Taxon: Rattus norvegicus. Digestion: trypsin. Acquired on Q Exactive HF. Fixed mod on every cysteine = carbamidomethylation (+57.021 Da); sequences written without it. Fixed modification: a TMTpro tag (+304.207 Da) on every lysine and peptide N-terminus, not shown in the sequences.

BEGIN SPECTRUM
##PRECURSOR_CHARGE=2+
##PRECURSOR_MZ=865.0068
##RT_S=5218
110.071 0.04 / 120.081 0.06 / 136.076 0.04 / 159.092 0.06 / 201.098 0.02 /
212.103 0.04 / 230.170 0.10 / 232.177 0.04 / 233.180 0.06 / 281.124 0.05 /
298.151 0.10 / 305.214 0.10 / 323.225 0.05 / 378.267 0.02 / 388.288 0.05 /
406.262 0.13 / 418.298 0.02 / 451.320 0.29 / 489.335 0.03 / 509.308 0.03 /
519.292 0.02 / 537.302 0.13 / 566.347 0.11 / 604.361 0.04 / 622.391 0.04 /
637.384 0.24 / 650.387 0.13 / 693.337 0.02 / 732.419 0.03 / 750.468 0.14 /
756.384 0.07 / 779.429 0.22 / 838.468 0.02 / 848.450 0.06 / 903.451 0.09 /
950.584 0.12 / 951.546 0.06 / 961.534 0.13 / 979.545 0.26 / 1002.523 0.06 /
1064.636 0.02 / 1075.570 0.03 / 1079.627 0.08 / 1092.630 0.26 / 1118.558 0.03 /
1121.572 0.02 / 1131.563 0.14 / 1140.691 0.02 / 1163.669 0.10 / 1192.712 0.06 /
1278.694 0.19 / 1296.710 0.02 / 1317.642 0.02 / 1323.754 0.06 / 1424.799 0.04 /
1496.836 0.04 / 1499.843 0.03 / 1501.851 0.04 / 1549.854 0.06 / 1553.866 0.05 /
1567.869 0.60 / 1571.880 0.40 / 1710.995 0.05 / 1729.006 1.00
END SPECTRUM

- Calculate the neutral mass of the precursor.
  1727.999 Da, the result of (m/z minus 1.00728) times 2.

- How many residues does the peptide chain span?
  It has 10 residues.

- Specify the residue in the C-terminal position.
  K, lysine.

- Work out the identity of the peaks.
  451.320 y1 +K; 566.347 y2 +D; 637.384 y3 +A; 750.468 y4 +I; 950.584 y6 +SL; 1079.627 y7 +E; 1192.712 y8 +L; 1323.754 y9 +M; 406.262 b1 +T; 537.302 b2 +M; 650.387 b3 +L; 779.429 b4 +E; 979.545 b6 +SL; 1092.630 b7 +I; 1163.669 b8 +A; 1278.694 b9 +D; 519.292 b2-H2O; 848.450 b5-H2O; 961.534 b6-H2O; 378.267 a1; 509.308 a2; 622.391 a3; 951.546 a6; 1064.636 a7; 1729.006 prec; 305.214 tag ion

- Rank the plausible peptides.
  TMLESLIADK (99%)

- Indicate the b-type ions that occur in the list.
  b1, b2, b3, b4, b6, b7, b8 and b9.